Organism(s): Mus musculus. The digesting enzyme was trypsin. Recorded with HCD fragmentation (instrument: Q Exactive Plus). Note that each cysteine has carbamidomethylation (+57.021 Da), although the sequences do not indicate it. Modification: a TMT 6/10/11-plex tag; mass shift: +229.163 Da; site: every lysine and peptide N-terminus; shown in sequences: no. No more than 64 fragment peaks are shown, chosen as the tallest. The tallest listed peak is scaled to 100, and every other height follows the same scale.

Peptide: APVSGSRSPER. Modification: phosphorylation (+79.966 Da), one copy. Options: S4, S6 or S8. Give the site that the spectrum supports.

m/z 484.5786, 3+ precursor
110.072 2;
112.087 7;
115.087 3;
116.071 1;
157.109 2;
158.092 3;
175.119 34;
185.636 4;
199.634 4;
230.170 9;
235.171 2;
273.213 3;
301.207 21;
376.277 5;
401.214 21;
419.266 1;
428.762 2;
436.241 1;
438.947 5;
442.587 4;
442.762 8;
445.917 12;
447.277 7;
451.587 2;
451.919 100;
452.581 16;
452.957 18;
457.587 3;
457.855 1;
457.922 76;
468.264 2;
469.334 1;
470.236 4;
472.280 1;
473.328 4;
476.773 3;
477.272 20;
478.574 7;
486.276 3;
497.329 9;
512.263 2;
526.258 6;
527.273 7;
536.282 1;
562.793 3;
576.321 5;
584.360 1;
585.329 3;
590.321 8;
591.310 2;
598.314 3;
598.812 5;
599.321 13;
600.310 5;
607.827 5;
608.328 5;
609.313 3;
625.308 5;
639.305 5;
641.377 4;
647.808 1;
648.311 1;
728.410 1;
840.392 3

The modification is on S8: APVSGSRS[Phospho]PER. The modification must be on S8, not on S6, to fit b7++ at 442.762 and b6 at 728.410. Putting the modification on S8 matches b7++ at 442.762, b4 at 584.360 and b5 at 641.377; putting it on S4 does not.

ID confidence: confident, 99%
Fragment matches: {"R-NH3 immonium": 112.087, "y1-H2O": 157.109, "y1-NH3": 158.092, "y1": 175.119, "tag ion": 230.170, "a1": 273.213, "b1": 301.207, "y3": 401.214, "b7++": 442.762, "p-H3PO4+++": 451.919, "a3": 469.334, "y4-H3PO4": 470.236, "b8-H3PO4++": 477.272, "p-H2O+++": 478.574, "b3": 497.329, "b8++": 526.258, "y10-H3PO4++": 527.273, "b4": 584.360, "b10-H3PO4++": 590.321, "b10++": 639.305, "b5": 641.377, "b6": 728.410}